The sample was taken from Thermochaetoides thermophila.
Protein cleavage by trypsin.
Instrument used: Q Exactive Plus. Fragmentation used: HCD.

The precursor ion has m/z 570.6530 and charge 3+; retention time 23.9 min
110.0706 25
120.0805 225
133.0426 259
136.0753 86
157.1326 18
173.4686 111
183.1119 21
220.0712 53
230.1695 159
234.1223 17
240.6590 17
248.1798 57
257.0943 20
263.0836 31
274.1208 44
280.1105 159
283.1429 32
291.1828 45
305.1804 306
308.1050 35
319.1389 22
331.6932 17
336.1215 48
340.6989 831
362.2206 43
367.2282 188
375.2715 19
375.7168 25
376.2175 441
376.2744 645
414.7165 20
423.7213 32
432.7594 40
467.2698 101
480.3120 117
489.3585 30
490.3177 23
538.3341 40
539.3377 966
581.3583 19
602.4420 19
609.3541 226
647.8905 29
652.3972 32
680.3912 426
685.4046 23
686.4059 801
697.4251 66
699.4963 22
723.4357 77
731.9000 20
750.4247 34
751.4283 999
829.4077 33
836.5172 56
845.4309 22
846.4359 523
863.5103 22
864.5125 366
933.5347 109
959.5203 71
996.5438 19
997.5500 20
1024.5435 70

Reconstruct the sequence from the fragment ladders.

The neutral mass is 1708.937 Da for the 3+ precursor at m/z 570.6530.

With water plus a proton (19.018) as the starting point, the y ladder from the C-terminus reads:
y1 376.2744: +357.2566 = K(+229.16)
y2 539.3377: +163.0633 = Y
y3 686.4059: +147.0682 = F
y4 846.4359: +160.0300 = C(+57.02)
y5 959.5203: +113.0844 = L/I
Delta mass, final y ion to intact peptide (MH+): 750.42 = an open gap

For the b series, read from the N-terminus and start from a proton (1.007):
b1 367.2282: +366.2209 = H with the terminal +229.16
b2 480.3120: +113.0838 = L/I
b3 609.3541: +129.0421 = E
b4 680.3912: +71.0371 = A
b5 751.4283: +71.0371 = A
b6 864.5125: +113.0842 = L/I
b7 1024.5435: +160.0310 = C(+57.02)
The gap from the last b ion to the whole peptide (MH+, less water) is 667.39, which corresponds to an open gap

So the match is [TMT6plex]-HLEAALC[Carbamidomethyl]FYK[TMT6plex], and its mass works out to 1708.938 Da. The mass differences alone cannot distinguish L from I.

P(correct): 99%
Peak assignments:
imm H: 110.07
imm F: 120.08
imm C(cam): 133.04
imm Y: 136.08
whole tag: 230.17
b2^2: 240.66
internal-LC[Carbamidomethyl]: 274.12
internal-C[Carbamidomethyl]F-CO: 280.11
b3^2: 305.18
internal-C[Carbamidomethyl]F: 308.11
b4-H2O^2: 331.69
b4^2: 340.70
b1: 367.23
b5^2: 376.22
y1: 376.27
y4^2: 423.72
b6^2: 432.76
b2: 480.31
y2: 539.34
a3: 581.36
b3: 609.35
a4: 652.40
b4: 680.39
y3: 686.41
a5: 723.44
b5: 751.43
y4-NH3: 829.41
a6: 836.52
y4: 846.44
b6: 864.51
y5: 959.52
a7: 996.54
a7+i: 997.55
b7: 1024.54